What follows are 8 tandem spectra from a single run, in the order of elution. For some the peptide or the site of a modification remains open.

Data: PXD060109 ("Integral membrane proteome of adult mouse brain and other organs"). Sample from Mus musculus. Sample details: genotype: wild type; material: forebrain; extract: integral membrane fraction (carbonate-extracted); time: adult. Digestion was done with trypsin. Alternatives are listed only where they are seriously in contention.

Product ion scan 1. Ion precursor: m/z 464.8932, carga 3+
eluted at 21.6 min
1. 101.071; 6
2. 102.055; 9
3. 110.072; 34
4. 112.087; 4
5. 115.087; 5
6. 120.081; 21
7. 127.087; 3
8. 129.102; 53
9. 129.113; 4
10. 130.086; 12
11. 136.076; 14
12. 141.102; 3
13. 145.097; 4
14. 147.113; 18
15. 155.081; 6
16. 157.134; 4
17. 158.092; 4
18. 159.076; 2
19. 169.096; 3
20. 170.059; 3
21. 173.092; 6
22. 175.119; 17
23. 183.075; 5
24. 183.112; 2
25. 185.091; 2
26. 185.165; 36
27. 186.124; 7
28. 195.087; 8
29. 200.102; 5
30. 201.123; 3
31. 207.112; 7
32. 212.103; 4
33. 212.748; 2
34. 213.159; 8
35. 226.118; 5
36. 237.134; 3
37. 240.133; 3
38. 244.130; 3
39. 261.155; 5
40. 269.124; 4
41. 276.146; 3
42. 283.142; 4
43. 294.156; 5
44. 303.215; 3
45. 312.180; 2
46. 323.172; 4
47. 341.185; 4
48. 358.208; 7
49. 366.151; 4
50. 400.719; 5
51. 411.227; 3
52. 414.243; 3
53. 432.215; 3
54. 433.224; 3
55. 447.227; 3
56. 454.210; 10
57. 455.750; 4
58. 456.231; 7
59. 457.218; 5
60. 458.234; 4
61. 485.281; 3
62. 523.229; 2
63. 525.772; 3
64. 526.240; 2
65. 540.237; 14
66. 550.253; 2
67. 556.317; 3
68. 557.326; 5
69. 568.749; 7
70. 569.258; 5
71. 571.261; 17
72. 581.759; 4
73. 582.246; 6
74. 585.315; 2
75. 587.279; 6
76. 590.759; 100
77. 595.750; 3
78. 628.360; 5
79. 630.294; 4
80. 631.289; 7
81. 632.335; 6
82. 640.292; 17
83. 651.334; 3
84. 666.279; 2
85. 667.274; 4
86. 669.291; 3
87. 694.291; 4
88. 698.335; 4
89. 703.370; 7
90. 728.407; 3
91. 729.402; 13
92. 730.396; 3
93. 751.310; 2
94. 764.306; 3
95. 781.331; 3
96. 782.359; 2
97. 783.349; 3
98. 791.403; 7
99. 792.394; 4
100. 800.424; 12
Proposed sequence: LVTGDRNNSSC[+71.0371]R, 70%
Measured neutral mass: 1391.658 Da
Assigned peaks: 112.09: Imm-R-NH3; 129.11: Imm-R; 158.09: y1-NH3; 175.12: y1; 185.17: a2; 213.16: b2; 454.21: y7++; 523.23: y4; 540.24: y9++; 581.76: y10-H2O++; 582.25: y10-NH3++; 590.76: y10++; 631.29: y11-H2O++; 640.29: y11++; 751.31: y6

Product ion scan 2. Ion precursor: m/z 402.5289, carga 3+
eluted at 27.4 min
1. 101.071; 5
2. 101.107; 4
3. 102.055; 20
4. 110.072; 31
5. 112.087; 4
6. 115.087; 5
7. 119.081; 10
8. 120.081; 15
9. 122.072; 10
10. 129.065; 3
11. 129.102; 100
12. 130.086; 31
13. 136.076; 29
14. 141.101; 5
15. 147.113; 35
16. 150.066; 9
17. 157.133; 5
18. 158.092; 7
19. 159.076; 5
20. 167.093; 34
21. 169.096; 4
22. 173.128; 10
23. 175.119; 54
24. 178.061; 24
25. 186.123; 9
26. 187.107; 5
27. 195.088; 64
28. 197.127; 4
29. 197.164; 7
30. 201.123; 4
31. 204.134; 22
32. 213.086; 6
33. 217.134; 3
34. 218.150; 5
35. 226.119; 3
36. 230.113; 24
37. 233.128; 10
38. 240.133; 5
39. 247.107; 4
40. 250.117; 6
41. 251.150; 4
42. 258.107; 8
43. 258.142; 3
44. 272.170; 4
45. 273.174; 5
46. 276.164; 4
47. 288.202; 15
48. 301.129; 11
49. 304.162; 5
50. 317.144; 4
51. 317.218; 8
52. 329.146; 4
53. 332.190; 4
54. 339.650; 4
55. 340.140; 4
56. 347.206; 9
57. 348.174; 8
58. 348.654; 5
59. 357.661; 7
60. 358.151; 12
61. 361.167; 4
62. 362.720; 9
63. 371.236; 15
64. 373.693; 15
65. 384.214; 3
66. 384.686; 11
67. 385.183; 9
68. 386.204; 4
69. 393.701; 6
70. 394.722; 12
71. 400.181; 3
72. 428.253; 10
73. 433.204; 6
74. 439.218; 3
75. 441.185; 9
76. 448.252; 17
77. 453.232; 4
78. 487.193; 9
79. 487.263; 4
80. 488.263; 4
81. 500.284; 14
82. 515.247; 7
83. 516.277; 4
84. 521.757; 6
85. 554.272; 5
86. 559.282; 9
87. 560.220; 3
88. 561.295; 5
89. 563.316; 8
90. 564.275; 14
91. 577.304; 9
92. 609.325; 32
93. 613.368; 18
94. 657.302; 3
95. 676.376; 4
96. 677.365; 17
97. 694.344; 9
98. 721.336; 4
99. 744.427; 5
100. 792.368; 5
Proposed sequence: YHLAC[+57.0215]KEER, 98%
Mods: carbamidomethylation on C5
Measured neutral mass: 1204.565 Da
Termini: one end was not made by the enzyme
Assigned peaks: 101.11: Imm-K; 102.06: Imm-E; 110.07: Imm-H; 112.09: Imm-R-NH3; 136.08: Imm-Y; 158.09: y1-NH3; 175.12: y1; 301.13: b2; 304.16: y2; 348.17: y8+++; 361.17: y5++; 433.20: y3; 453.23: y7++; 521.76: y8++; 561.30: y4; 721.34: y5; 792.37: y6

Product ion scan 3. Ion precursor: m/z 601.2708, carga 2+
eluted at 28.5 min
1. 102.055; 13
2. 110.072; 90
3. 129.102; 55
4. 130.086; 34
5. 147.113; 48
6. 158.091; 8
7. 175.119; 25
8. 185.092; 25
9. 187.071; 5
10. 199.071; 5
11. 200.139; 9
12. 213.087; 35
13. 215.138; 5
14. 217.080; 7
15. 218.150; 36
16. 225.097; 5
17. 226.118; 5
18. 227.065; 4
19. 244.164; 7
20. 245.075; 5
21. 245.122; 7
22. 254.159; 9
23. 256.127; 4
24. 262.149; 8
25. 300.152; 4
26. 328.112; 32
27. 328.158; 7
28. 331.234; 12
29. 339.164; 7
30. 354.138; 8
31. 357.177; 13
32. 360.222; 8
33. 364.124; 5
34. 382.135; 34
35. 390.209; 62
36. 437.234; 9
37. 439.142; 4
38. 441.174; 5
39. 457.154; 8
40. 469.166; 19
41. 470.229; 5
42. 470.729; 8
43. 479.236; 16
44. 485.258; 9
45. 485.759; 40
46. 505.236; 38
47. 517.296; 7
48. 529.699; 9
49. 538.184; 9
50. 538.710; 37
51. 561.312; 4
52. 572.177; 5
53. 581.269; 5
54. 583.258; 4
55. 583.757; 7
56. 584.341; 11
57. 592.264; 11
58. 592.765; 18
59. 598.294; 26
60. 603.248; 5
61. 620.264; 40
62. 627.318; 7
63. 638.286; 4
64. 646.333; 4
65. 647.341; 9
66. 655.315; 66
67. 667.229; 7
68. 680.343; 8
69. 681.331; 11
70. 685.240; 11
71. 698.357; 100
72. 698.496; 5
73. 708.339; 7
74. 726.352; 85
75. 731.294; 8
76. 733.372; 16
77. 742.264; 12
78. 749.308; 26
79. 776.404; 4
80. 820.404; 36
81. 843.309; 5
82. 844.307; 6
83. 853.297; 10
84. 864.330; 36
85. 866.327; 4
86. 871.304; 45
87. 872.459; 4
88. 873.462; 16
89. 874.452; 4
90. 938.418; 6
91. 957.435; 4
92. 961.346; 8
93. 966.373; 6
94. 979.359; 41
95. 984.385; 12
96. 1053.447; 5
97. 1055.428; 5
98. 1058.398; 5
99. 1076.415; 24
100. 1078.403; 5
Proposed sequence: S[+27.9949]EHSSEGELAK, 45% / [+27.9949]-SEHSSEGELAK, 35%
Measured neutral mass: 1200.527 Da
Assigned peaks under the best match: 102.06: Imm-E; 110.07: Imm-H; 129.10: y1-H2O; 130.09: y1-NH3; 147.11: y1; 200.14: y2-H2O; 217.08: a2; 218.15: y2; 227.07: b2-H2O; 245.08: b2; 300.15: int. GEL; 331.23: y3; 354.14: a3; 364.12: b3-H2O; 382.14: b3; 441.17: a4; 469.17: b4; 470.23: y9-H2O++; 479.24: y9++; 517.30: y5; 538.18: b5-H2O; 592.26: precursor-H2O++; 646.33: y6; 667.23: b6-H2O; 685.24: b6; 733.37: y7; 742.26: b7; 820.40: y8; 843.31: a8; 844.31: a8 isotope; 853.30: b8-H2O; 871.30: b8; 966.37: b9-H2O; 984.39: b9; 1055.43: b10

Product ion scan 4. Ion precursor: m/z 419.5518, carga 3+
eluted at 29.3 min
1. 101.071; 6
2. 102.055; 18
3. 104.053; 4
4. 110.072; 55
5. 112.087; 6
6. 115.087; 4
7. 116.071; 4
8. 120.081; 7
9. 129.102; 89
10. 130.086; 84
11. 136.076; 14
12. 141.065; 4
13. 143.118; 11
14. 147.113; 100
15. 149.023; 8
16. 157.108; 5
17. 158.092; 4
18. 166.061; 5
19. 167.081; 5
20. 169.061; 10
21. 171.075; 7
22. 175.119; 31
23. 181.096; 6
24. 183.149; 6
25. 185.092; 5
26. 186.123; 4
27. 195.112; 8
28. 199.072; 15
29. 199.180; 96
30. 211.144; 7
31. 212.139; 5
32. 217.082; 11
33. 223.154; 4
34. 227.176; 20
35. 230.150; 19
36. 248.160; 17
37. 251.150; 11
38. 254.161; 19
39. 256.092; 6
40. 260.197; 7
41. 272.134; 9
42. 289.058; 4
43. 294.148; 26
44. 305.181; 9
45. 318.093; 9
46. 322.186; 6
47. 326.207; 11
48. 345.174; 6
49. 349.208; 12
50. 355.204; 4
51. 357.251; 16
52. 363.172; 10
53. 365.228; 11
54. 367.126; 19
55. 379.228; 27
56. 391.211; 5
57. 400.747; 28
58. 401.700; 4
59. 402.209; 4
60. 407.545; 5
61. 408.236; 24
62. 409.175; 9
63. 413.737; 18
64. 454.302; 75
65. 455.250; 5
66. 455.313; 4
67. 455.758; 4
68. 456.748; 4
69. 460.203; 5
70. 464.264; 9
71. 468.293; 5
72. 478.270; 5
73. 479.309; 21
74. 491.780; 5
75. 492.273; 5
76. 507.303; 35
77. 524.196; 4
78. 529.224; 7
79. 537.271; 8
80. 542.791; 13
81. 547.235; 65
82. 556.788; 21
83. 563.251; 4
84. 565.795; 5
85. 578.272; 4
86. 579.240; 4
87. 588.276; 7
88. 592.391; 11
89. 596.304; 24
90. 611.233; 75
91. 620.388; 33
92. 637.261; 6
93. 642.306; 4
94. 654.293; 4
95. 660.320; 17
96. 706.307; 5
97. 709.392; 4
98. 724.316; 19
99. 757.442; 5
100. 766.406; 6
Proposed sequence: RPPGVLHC[+47.9847]TTK, 90%
Mods: trioxidation on C8
Measured neutral mass: 1255.634 Da
Assigned peaks: 110.07: Imm-H; 112.09: Imm-R-NH3; 116.07: y2-NH3++; 129.10: y1-H2O; 130.09: y1-NH3; 147.11: y1; 230.15: y2-H2O; 248.16: y2; 254.16: b2; 349.21: y3; 379.23: b7++; 391.21: b4-NH3; 408.24: b4; 479.31: a5; 507.30: b5; 592.39: a6; 620.39: b6; 637.26: y5; 757.44: b7

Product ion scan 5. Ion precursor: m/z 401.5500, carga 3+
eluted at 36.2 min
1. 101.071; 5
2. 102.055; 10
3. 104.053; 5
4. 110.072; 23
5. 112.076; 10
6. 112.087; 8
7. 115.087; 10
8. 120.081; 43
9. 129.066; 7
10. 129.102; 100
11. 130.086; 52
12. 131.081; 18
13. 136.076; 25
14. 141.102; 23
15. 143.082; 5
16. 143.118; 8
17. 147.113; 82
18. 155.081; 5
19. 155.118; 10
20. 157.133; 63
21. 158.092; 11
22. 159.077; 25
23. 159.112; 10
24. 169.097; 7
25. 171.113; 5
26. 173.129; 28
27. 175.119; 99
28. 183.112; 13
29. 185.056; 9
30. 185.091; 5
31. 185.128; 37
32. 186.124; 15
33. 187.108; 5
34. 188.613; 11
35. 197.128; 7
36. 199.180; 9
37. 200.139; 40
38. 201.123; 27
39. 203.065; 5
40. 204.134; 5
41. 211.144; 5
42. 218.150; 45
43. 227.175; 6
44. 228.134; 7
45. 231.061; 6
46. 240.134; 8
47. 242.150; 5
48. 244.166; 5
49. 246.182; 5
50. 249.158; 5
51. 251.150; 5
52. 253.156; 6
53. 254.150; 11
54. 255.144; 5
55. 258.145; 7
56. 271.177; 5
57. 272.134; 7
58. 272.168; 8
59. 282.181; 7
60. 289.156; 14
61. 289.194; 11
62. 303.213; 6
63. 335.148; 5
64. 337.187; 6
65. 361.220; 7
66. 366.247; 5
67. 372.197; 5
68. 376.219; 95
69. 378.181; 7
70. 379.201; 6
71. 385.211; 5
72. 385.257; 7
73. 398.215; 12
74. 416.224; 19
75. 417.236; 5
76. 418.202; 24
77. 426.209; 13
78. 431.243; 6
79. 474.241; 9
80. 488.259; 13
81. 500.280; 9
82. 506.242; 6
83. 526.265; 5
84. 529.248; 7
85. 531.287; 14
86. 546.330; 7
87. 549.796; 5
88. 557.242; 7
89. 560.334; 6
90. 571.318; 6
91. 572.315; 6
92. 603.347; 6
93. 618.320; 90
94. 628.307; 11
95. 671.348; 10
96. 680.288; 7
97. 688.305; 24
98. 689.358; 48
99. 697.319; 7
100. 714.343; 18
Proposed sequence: NLK[+57.0215]EDGISAAK, 25% / NLKED[+57.0215]GISAAK, 25% / NLKE[+57.0215]DGISAAK, 20%
Measured neutral mass: 1201.628 Da
Assigned peaks under the best match: 102.06: Imm-E; 129.10: y1-H2O; 130.09: y1-NH3; 147.11: y1; 188.61: y4++; 200.14: a2; 201.12: y2-NH3; 218.15: y2; 228.13: b2; 240.13: int. GIS-H2O; 258.15: int. GIS; 271.18: y3-H2O; 376.22: y4; 385.26: a3; 488.26: y9++; 546.33: y6; 697.32: b6-NH3; 714.34: b6

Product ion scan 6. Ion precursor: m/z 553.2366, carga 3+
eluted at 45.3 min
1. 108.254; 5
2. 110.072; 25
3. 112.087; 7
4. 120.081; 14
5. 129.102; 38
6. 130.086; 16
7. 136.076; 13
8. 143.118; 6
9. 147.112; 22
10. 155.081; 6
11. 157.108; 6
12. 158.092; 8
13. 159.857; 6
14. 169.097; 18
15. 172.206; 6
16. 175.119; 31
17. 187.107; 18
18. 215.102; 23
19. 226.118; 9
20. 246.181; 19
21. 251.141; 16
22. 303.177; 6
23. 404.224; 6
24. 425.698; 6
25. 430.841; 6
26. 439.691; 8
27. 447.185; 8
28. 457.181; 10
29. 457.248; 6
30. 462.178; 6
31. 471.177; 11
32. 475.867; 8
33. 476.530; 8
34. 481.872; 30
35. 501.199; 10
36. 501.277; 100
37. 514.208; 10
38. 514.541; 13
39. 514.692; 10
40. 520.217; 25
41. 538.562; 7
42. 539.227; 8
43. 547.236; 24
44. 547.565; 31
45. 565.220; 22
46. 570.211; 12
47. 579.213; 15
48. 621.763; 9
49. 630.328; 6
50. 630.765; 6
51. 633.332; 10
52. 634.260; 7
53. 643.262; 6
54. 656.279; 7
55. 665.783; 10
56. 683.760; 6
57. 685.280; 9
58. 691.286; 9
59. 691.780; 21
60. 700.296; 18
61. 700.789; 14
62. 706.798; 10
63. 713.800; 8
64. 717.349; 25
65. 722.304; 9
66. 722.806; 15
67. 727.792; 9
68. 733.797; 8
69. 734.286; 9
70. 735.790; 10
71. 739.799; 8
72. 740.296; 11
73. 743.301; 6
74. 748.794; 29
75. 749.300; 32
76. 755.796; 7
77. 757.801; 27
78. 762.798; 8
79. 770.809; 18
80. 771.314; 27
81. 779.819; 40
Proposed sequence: VDNSSLTGESEPQTR with a calcium ion in place of two protons (+37.947 Da) (unlocalised), 90%
Measured neutral mass: 1656.688 Da
Assigned peaks: 112.09: Imm-R-NH3; 157.11: y1-H2O; 158.09: y1-NH3; 175.12: y1; 187.11: a2; 215.10: b2; 251.14: y4++; 404.22: y3; 462.18: y8-H2O++; 471.18: y8++; 481.87: y13+++; 501.28: y4; 520.22: y14+++; 547.24: precursor-H2O+++; 547.57: precursor-NH3+++; 621.76: y11++; 630.33: y5; 656.28: y12-H2O++; 713.80: y13-NH3++; 717.35: b7; 722.30: y13++; 722.81: y13++ isotope; 770.81: y14-H2O++; 771.31: y14-NH3++; 779.82: y14++

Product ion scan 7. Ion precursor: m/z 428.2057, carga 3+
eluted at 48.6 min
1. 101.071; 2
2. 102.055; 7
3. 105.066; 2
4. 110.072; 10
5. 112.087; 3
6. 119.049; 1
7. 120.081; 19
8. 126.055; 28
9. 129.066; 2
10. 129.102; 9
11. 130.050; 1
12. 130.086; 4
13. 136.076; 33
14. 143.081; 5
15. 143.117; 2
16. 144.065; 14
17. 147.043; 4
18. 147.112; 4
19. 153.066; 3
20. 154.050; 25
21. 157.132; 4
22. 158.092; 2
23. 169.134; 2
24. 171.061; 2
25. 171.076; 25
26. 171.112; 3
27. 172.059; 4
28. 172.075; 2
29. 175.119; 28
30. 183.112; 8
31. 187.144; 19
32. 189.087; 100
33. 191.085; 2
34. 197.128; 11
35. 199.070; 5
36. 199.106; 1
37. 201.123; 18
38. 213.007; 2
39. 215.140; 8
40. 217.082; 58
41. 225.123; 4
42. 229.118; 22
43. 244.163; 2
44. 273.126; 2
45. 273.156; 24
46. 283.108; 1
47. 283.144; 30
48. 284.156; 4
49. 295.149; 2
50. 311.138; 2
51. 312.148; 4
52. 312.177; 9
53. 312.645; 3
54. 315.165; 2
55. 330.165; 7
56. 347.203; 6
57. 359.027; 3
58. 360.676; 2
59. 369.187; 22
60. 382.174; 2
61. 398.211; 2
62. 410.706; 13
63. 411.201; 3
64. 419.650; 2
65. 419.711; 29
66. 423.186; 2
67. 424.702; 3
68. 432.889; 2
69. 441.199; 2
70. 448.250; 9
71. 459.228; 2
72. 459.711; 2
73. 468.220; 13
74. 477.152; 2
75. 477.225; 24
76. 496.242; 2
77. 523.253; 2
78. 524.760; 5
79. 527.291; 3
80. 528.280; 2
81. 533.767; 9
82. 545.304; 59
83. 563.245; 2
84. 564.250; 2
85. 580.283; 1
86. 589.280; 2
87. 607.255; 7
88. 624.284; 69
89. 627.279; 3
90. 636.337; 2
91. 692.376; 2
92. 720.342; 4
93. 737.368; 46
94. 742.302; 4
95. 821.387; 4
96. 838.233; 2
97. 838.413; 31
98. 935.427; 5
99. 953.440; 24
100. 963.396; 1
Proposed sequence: SELDTID[-18.0106]SQHR, 60% / SELDTIDS[-18.0106]QHR, 30%
Measured neutral mass: 1281.595 Da
Assigned peaks under the best match: 101.07: Imm-Q; 102.06: Imm-E; 110.07: Imm-H; 112.09: Imm-R-NH3; 158.09: y1-NH3; 175.12: y1; 187.14: int. TI-CO; 189.09: a2; 197.13: int. TI-H2O; 199.07: b2-H2O; 201.12: int. LD-CO; 215.14: int. TI; 217.08: b2; 229.12: int. LD; 295.15: y2-NH3; 312.18: y2; 312.65: y5++; 330.17: b3; 360.68: y6-NH3++; 369.19: y6++; 410.71: y7-H2O++; 411.20: y7-NH3++; 419.71: y7++; 468.22: y8-H2O++; 477.23: y8++; 524.76: y9-H2O++; 533.77: y9++; 589.28: y10-H2O++; 607.26: y5-NH3; 624.28: y5; 720.34: y6-NH3; 737.37: y6; 821.39: y7-NH3; 838.41: y7; 935.43: y8-H2O; 953.44: y8

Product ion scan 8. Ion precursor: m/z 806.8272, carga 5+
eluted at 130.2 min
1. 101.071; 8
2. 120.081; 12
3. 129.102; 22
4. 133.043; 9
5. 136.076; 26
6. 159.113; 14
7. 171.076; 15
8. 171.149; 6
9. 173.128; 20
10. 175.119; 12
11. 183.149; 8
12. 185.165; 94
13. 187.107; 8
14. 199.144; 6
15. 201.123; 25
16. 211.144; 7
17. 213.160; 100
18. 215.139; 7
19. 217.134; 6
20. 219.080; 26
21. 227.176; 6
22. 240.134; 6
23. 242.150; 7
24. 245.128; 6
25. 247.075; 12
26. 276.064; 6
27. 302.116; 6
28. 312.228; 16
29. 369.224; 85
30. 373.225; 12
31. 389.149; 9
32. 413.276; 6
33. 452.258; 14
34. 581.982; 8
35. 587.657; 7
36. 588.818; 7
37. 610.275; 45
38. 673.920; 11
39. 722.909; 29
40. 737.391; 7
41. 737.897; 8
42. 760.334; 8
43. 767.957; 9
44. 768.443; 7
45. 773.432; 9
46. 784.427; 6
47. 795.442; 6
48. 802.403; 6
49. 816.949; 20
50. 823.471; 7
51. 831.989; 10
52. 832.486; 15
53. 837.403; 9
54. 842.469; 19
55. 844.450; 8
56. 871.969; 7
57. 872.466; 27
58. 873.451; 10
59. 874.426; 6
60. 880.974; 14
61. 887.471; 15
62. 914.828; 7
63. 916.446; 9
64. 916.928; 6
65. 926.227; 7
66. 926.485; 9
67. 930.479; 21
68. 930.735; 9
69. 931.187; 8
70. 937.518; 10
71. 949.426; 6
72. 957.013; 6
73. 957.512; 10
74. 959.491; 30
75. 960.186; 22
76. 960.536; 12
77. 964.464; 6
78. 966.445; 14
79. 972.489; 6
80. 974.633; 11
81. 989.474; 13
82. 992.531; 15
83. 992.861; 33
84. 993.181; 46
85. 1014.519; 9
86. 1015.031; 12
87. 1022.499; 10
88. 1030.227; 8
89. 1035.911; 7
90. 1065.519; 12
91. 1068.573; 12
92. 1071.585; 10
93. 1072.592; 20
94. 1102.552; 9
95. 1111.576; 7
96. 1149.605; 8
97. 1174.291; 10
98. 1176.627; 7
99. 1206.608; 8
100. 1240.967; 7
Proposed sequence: IVVTGNNEDISFSRPADLDLIQSTPFKPLALKT[+79.9663]PPR, 95%
Mods: phosphorylation on T33
Measured neutral mass: 4029.100 Da
Assigned peaks: 101.07: Imm-Q; 120.08: Imm-F; 171.15: int. VV-CO; 173.13: int. VT-CO; 175.12: y1; 183.15: int. PL-CO; 185.17: a2; 199.14: int. VV; 201.12: int. VT; 211.14: int. PL; 213.16: b2; 217.13: int. PF-CO; 227.18: int. LI; 242.15: int. IQ; 245.13: int. PF; 312.23: b3; 369.22: y3; 373.23: int. PFK; 413.28: b4; 452.26: y4-H3PO4; 587.66: y15+++; 673.92: y12-H3PO4++; 722.91: y12++; 767.96: y14-H3PO4++; 773.43: y13++; 816.95: y14++; 831.99: y15-H3PO4++; 832.49: y15-H3PO4++ isotope; 844.45: y7-H2O; 871.97: y15-H2O++; 872.47: y15-NH3++; 880.97: y15++; 937.52: y16++; 992.53: y26+++; 992.86: y26+++ isotope; 1022.50: b19++; 1030.23: y27+++; 1068.57: y28+++; 1072.59: y9; 1111.58: y29+++; 1149.61: y30+++; 1206.61: y32+++